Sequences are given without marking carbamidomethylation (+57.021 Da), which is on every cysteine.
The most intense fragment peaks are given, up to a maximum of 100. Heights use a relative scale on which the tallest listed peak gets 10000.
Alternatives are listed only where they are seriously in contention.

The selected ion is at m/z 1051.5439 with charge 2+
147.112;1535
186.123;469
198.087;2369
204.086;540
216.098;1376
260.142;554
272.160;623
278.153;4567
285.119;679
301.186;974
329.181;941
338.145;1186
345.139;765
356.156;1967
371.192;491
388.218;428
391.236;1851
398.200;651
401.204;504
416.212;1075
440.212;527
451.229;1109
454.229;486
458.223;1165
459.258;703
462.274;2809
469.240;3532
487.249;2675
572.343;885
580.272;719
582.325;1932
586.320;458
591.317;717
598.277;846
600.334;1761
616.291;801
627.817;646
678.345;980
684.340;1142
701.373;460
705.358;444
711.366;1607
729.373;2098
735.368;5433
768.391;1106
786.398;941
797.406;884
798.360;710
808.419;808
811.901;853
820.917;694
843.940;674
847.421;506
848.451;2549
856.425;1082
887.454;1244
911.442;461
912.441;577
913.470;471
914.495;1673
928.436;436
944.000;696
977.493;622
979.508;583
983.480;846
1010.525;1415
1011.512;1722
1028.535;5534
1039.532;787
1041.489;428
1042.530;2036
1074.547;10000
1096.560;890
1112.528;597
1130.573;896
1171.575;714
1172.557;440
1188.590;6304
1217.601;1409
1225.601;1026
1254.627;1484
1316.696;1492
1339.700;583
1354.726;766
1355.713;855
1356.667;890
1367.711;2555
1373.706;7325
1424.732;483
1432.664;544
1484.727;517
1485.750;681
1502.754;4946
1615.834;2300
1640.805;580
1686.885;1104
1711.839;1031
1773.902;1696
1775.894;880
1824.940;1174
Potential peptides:
* GSALSALEGKNPEIGSEAIMK [almost certain]
Modifications: none | Elemental formula: C89H152N24O32S | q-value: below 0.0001 | Species: Nasonia vitripennis | Measured neutral mass: 2101.073 Da | Residues the ladder does not order: G1-S2
Marked peaks:
  147.112 y1
  278.153 y2
  391.236 y3
  462.274 y4
  591.317 y5
  678.345 y6
  735.368 y7
  848.451 y8
  977.493 y9
  1074.547 y10
  1188.590 y11
  1316.696 y12
  1373.706 y13
  1502.754 y14
  1615.834 y15
  808.419 y15(2+)
  1686.885 y16
  843.940 y16(2+)
  1773.902 y17
  887.454 y17(2+)
  944.000 y18(2+)
  979.508 y19(2+)
  216.098 b3
  329.181 b4
  416.212 b5
  487.249 b6
  600.334 b7
  729.373 b8
  786.398 b9
  914.495 b10
  1028.535 b11
  1254.627 b13
  627.817 b13(2+)
  1367.711 b14
  1424.732 b15
  1640.805 b17
  820.917 b17(2+)
  1711.839 b18
  856.425 b18(2+)
  1824.940 b19
  260.142 y2-H2O
  1171.575 y11-NH3
  1356.667 y13-NH3
  1484.727 y14-H2O
  198.087 b3-H2O
  398.200 b5-H2O
  469.240 b6-H2O
  582.325 b7-H2O
  711.366 b8-H2O
  768.391 b9-H2O
  1010.525 b11-H2O
  1011.512 b11-NH3
  811.901 b17-H2O(2+)
  847.421 b18-H2O(2+)
  301.186 a4
  388.218 a5
  459.258 a6
  572.343 a7
  1042.530 parent-H2O(2+)
  186.123 GK internal
  272.160 SAL internal
  345.139 GSEA internal
  371.192 ALEG internal
  401.204 SALE internal
  454.229 NPEI internal

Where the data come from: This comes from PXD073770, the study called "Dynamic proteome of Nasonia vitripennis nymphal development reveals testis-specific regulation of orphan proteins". The sample derives from Nasonia vitripennis. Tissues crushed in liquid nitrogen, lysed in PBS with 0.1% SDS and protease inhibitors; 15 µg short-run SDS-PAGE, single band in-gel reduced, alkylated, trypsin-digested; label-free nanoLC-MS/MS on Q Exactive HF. The enzyme used for digestion was trypsin. MS used: Q Exactive HF.